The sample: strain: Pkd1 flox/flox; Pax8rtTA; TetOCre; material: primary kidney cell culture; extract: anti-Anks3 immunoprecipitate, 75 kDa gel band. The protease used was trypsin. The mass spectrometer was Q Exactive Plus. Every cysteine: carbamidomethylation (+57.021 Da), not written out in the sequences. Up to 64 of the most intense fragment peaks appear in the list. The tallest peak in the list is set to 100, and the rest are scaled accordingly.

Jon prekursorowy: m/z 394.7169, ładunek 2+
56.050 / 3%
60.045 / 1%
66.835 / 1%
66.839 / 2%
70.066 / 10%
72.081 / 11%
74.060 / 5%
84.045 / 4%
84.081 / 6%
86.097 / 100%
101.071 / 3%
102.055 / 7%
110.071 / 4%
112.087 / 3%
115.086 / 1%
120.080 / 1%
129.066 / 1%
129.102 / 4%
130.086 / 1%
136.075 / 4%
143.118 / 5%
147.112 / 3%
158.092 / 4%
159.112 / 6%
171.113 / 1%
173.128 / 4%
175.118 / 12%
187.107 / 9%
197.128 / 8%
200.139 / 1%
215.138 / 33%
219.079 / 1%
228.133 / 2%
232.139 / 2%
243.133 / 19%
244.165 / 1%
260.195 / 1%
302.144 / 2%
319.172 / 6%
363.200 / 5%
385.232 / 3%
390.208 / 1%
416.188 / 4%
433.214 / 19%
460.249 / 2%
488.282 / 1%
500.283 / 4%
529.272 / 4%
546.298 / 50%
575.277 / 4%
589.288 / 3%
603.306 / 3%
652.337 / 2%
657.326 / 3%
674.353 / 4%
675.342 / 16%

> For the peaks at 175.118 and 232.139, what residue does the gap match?
The distance between the peaks is 57.021, which fits the residue mass of glycine (G), 57.021.

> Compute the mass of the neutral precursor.
Result 787.419 Da; calc: (m/z − 1.00728) × 2.

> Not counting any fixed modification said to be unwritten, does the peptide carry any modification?
The answer is no.

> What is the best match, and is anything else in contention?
{"LELNSGR": 0.99}

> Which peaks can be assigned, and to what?
y1 = 175.118, y2 = 232.139, y3 = 319.172, y4 = 433.214, y5 = 546.298, y6 = 675.342, b2 = 243.133, y1-NH3 = 158.092, y3-NH3 = 302.144, y4-NH3 = 416.188, y5-NH3 = 529.272, y6-H2O = 657.326, a2 = 215.138, int. LN-CO = 200.139, int. LN = 228.133, immonium S = 60.045, immonium E-H2O = 84.045, immonium L/I = 86.097, immonium E = 102.055, immonium R-NH3 = 112.087